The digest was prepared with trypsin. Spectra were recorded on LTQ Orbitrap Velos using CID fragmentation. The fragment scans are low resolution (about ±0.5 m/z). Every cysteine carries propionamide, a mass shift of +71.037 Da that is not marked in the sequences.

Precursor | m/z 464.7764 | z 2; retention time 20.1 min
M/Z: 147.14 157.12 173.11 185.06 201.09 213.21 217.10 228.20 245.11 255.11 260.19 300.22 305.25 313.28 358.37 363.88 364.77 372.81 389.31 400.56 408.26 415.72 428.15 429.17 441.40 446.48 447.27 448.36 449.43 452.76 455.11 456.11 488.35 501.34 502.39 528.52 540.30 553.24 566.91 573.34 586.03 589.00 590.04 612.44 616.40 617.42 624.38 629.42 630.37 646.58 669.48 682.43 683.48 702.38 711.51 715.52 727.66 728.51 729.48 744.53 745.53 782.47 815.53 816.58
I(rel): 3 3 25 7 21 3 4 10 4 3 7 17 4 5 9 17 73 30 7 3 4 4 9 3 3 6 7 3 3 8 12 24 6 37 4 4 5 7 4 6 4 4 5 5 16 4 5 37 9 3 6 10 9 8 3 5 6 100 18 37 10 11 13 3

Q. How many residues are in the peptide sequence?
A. It contains 9 residues.

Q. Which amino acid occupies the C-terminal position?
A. K, lysine.

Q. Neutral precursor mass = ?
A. Subtract 1.00728 from the m/z and multiply the result by 2: 927.538 Da.

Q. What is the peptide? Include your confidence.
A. SIVQPVSAK
ID confidence: 99%

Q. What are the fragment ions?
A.
m/z 147.14: y1
m/z 173.11: a2
m/z 201.09: b2
m/z 300.22: b3
m/z 305.25: y3
m/z 364.77: y7(2+)
m/z 428.15: b4
m/z 429.17: b4 iso1
m/z 456.11: precursor-H2O(2+)
m/z 501.34: y5
m/z 502.39: y5 iso1
m/z 612.44: y6-NH3
m/z 624.38: b6
m/z 629.42: y6
m/z 630.37: y6 iso1
m/z 728.51: y7
m/z 729.48: y7 iso1
m/z 782.47: b8

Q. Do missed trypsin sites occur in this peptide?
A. Zero.